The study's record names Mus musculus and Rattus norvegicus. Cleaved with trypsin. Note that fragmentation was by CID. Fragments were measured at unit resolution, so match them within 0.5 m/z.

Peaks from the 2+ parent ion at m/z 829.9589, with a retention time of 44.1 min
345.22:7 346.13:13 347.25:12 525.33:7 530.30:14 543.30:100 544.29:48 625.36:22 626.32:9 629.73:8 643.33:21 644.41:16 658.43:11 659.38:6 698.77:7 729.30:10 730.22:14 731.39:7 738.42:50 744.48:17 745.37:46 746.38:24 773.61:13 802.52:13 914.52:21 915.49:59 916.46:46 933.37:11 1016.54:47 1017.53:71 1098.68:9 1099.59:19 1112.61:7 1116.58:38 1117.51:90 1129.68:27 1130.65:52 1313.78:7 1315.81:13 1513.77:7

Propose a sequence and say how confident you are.
LAC(cam)GKLTGISDPVTVK
Chance of being right: 99%
Competing matches: none found

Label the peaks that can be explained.
b(3) = 345.22, y(3) = 347.25, y(5)-H2O = 525.33, b(5) = 530.30, y(5) = 543.30, y(5) isotope = 544.29, b(6)-H2O = 625.36, y(12)(2+) = 629.73, b(6) = 643.33, y(6) = 658.43, y(6) isotope = 659.38, b(7) = 744.48, y(7) = 745.37, y(7) isotope = 746.38, y(15)(2+) = 773.61, b(9) = 914.52, y(9) = 915.49, y(10) = 1016.54, b(11)-H2O = 1098.68, b(11)-NH3 = 1099.59, y(11)-NH3 = 1112.61, b(11) = 1116.58, y(11) = 1129.68

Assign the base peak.
m/z 543.30 = y(5); the last 5 residues (PVTVK), charge 1+.

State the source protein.
Noelin (Olfm1, O88998, Mus musculus), residues 225 to 240 (other genes whose proteins hold it: 1).

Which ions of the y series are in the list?
y3, y5, y6, y7, y9, y10, y11, y12 and y15.

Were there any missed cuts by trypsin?
It contains 1, located after K5.